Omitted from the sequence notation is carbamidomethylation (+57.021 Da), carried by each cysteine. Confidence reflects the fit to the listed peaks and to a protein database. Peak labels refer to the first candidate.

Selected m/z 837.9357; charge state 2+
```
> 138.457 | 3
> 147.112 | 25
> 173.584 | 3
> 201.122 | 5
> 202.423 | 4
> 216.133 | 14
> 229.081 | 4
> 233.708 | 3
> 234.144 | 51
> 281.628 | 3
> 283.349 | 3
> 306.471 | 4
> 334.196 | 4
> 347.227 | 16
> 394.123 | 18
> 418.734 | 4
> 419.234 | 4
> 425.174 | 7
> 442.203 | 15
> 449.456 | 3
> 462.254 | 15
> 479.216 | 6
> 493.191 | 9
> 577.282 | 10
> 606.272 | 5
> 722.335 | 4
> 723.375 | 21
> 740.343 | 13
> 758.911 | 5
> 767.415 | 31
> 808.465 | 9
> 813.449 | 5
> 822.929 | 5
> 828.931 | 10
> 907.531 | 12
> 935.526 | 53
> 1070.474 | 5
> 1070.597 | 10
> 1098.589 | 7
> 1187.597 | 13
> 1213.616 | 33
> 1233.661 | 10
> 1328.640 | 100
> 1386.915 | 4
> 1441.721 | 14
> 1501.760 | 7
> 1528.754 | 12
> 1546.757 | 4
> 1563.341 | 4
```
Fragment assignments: 147.11 is y1 | 201.12 is internal LS | 216.13 is y2-H2O | 229.08 is b2 | 234.14 is y2 | 347.23 is y3 | 394.12 is internal YDD | 418.73 is b8^2 | 425.17 is b4-NH3 | 442.20 is b4 | 462.25 is y4 | 493.19 is internal VYDD | 577.28 is y5 | 722.34 is y6-H2O | 723.38 is b7 | 740.34 is y6 | 767.42 is y14^2 | 828.93 is p-H2O^2 | 907.53 is a9 | 935.53 is b9 | 1070.60 is a10 | 1098.59 is b10 | 1213.62 is b11 | 1233.66 is y11 | 1328.64 is b12 | 1441.72 is b13 | 1528.75 is b14
Possible sequences:
  (+26.02)-DSGRPALIVYDDLSK - probable, 85%
PTMs: an acetaldehyde adduct on the N-terminus
Calculated mass: 1673.8625 Da
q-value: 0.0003
From protein: ATP synthase subunit alpha (atpA, A5FL34)
Location: 258-272
Organism: Flavobacterium johnsoniae
Neutral mass: 1673.857 Da
Order not shown by the fragments: G3-R4, P5-L7

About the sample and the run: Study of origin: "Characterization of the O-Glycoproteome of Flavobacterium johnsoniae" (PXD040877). The sample under study is from Flavobacterium johnsoniae UW101. Sample conditions: strain: UW101; extract: SDS-PAGE gel bands, trypsin digest. The protease here was trypsin. The experiment used Orbitrap Fusion Lumos as its mass spectrometer.